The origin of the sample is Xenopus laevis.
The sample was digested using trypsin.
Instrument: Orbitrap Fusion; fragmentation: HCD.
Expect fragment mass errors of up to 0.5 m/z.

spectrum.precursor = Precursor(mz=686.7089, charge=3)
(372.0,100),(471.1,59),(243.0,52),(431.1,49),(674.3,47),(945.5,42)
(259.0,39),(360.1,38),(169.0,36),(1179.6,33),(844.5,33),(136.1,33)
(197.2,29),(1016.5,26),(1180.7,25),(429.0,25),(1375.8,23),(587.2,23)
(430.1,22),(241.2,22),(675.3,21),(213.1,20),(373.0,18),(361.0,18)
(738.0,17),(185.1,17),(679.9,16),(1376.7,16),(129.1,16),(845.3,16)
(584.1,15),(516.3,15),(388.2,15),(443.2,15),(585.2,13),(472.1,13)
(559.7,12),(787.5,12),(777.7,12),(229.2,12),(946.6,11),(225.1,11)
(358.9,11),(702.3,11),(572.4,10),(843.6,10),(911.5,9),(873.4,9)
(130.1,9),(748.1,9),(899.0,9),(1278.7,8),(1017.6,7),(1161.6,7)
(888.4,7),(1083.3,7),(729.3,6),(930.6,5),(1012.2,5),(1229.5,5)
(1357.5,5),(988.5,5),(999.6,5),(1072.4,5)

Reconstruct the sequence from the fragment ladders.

Precursor m/z 686.7089, charge 3+, neutral mass 2057.105 Da.

The y-ion series, read from the C-terminus, with a start of 19.018 (water plus a proton):
y ion 388.2: +369.2 = an unread stretch
y ion 516.3: +128.1 = K/Q
y ion 587.2: +70.9 = A
y ion 674.3: +87.1 = S
y ion 787.5: +113.2 = L/I
y ion 844.5: +57.0 = G
y ion 945.5: +101.0 = T
y ion 1016.5: +71.0 = A
y ion 1179.6: +163.1 = Y
y ion 1278.7: +99.1 = V
y ion 1375.8: +97.1 = P
From the last y ion up to MH+: 682.3 = an unread stretch

We read the b series from the N-terminus, starting from a proton (1.007):
b2 243.0: +242.0 = a mass that would fit E + L/I, or K/Q + N
b3 372.0: +129.0 = E
b4 471.1: +99.1 = V

Between the cleavages of b 471.1 and y 1375.8, by the precursor mass: 212.2 = a mass that would fit D + P, or L/I + V

Putting the steps together: [gap 242.0]EV[gap 212.2]PVYATGLSA(K/Q)[gap 369.2]. This is not a full sequence. Each L may be isoleucine.

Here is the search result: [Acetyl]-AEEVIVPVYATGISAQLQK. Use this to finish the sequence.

- [Acetyl]-AE: calculated 242.090, observed 242.0
- IV: calculated 212.152, observed 212.2
- LQK: calculated 369.238, observed 369.2
Total: 2057.104 Da calculated, 2057.105 Da from the precursor.

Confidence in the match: 99%
Fragment matches: 388.2 -> y_3, 516.3 -> y_4, 587.2 -> y_5, 674.3 -> y_6, 787.5 -> y_7, 844.5 -> y_8, 945.5 -> y_9, 1016.5 -> y_10, 1179.6 -> y_11, 1278.7 -> y_12, 1375.8 -> y_13, 738.0 -> y_14++, 243.0 -> b_2, 372.0 -> b_3, 471.1 -> b_4, 999.6 -> y_10-NH3, 1161.6 -> y_11-H2O, 225.1 -> b_2-H2O, 443.2 -> a_4, 136.1 -> Y immonium, 373.0 -> b_3 iso1, 472.1 -> b_4 iso1, 675.3 -> y_6 iso1, 946.6 -> y_9 iso1, 1017.6 -> y_10 iso1, 1180.7 -> y_11 iso1, 1376.7 -> y_13 iso1